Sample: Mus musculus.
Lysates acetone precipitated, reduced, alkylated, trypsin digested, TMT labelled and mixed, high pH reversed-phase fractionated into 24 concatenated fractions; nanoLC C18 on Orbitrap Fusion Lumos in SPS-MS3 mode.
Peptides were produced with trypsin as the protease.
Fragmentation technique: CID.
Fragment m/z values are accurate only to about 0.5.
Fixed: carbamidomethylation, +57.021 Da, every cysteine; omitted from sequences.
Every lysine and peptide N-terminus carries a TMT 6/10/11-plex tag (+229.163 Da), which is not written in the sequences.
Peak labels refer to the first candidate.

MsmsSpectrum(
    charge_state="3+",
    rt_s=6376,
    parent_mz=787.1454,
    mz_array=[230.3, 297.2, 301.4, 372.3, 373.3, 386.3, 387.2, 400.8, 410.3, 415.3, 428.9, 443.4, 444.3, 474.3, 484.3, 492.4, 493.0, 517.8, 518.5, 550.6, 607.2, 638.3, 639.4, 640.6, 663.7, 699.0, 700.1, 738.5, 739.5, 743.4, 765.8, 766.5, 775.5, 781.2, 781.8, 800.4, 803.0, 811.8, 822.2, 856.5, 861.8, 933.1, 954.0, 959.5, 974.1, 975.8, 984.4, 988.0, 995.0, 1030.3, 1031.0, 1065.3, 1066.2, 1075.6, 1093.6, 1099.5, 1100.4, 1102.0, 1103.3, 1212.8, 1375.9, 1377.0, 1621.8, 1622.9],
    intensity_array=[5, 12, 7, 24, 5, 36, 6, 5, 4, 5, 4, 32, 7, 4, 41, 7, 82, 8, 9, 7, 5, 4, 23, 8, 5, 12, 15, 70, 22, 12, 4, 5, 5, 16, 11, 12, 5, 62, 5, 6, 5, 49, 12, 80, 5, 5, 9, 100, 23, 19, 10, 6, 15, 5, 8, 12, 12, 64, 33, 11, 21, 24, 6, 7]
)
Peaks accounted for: 386.3 y4, 856.5 y6 +LK, 428.9 y6++, 493.0 y7++ +Q, 1099.5 y8 +D, 550.6 y8++, 1212.8 y9 +I, 699.0 y11++ +AL, 811.8 y13++ +PQ, 959.5 y16++ +PVV, 995.0 y17++ +A, 1030.3 y18++ +A, 301.4 b1 +A, 372.3 b2 +A, 443.4 b3 +A, 639.4 b5 +PV, 738.5 b6 +V, 517.8 b9++ +PQA, 1375.9 b12 +LID, 988.0 b15++ +QLK, 415.3 a3, 743.4 y5 or b13-H2O++, 781.2 precursor-H2O+++, 373.3 b2 isotope, 387.2 y4 isotope, 444.3 b3 isotope, 640.6 b5 isotope, 739.5 b6 isotope
Possible peptides: {"AAAPVVPQALIDQLKPGGR": "99%"}
Molecular formula: C101[13C]8H185N27[15N]2O28; Mass error: -0.4 ppm; Bonds covered: 12 of 18; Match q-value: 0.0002; Observed mass: 2358.414 Da; Specificity: one end was not made by the enzyme; Order taken from the database: P4-V5, P7-Q8, L14-K15, P16-R19